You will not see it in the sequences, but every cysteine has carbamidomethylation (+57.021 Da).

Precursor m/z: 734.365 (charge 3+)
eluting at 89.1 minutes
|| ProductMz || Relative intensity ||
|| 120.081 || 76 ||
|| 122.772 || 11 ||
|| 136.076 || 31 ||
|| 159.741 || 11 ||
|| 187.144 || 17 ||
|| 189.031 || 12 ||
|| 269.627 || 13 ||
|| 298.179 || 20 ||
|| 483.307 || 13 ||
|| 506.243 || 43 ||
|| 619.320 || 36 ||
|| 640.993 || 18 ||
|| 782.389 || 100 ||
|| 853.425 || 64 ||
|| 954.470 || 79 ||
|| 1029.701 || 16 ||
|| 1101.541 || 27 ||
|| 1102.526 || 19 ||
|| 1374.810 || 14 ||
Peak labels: 506.243 is y4 | 619.320 is y5 | 782.389 is y6 | 853.425 is y7 | 954.470 is y8 | 1101.541 is y9 | 298.179 is b3-H2O | 187.144 is a2 | 120.081 is imm F | 136.076 is imm Y
Match: LTTLVDADAEAFTAYLEAMR
Probability: 90%
Mods: none
Molecular formula: C97H153N23O33S
Calculated monoisotopic mass: 2200.0722 Da
Explained intensity: 80%
Backbone bonds with an ion: 6 of 19
Species: Homo sapiens
Residues the ladder does not order: L1-A11, E17-R20

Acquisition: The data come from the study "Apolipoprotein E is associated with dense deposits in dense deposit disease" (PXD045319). The specimen is from Homo sapiens. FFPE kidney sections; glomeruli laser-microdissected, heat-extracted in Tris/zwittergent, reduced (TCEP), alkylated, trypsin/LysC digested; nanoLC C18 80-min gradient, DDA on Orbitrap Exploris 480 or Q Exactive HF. Recorded for this sample: material: laser-microdissected glomeruli (FFPE kidney biopsy). The peptides come from proteins digested with trypsin.